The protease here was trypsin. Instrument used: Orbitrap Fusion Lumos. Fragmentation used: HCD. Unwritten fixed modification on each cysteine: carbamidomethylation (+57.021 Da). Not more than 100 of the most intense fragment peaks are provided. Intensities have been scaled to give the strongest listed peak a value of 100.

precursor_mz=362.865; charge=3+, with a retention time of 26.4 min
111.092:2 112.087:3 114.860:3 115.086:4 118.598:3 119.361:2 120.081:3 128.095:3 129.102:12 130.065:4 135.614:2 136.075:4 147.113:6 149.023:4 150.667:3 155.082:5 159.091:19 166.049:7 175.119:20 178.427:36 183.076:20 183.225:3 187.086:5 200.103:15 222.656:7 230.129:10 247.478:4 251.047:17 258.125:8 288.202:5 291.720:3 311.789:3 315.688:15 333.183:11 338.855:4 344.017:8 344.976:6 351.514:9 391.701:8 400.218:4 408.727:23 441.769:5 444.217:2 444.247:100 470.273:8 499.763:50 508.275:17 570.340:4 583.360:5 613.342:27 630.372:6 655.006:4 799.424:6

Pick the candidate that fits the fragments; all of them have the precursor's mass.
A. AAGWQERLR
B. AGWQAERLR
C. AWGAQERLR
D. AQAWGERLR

Answer: D, AQAWGERLR. Matched b and y ions: 6 for A, 4 for B, 5 for C and 9 for D.

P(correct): 0.99
Assignments:
444.25 → y(7)++
499.76 → y(8)-NH3++
613.34 → y(5)-NH3+
408.73 → y(6)++
183.08 → b(2)-NH3+
175.12 → y(1)+
159.09 → W immonium
508.28 → y(8)++
200.10 → b(2)+
315.69 → y(5)++
230.13 → int. AW-CO
258.13 → int. AW
222.66 → y(3)++
799.42 → y(6)-NH3+
630.37 → y(5)+
288.20 → y(2)+
400.22 → y(6)-NH3++
112.09 → R-NH3 immonium